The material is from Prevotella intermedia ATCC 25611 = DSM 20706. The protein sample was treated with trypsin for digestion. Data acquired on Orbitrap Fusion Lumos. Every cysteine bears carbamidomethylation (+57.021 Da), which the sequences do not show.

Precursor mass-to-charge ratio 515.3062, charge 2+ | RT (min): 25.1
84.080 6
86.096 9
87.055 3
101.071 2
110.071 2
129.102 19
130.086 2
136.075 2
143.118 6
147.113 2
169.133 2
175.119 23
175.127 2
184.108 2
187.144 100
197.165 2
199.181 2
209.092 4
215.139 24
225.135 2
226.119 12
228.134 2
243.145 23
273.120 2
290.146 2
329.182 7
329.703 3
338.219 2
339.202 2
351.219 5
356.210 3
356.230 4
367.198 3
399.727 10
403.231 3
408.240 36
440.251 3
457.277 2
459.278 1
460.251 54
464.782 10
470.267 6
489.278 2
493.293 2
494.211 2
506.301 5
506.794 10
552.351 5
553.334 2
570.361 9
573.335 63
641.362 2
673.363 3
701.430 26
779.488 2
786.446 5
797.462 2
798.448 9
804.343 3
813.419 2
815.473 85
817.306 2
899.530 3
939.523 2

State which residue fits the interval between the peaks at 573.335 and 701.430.
They sit 128.095 apart, and that matches lysine (K) (residue mass 128.095).

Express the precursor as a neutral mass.
It is 1028.598 Da, since (m/z − 1.00728) × 2 gives that value.

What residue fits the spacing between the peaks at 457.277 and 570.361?
It works out to 113.084, which fits leucine or isoleucine (L/I) (residue mass 113.084).

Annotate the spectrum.
y1	175.119
y2	290.146
y3	403.231
y4	460.251
y5	573.335
y6	701.430
y6²⁺	351.219
y7	815.473
y7²⁺	408.240
y8²⁺	464.782
b2	215.139
b3	329.182
b4	457.277
b5	570.361
y2-NH3	273.120
y7-H2O	797.462
y7-NH3	798.448
y7-NH3²⁺	399.727
b4-NH3	440.251
b5-H2O	552.351
b5-NH3	553.334
a2	187.144
prec-H2O²⁺	506.301
prec-NH3²⁺	506.794
internal IN	228.134
internal NK	243.145
internal INK	356.230
K-NH3 immonium	84.080
L/I immonium	86.096
N immonium	87.055

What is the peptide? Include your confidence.
TINKLGLDR (confidence 99%)

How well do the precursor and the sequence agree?
The calculated value is m/z 515.3062, and the resulting error is 0.0 ppm.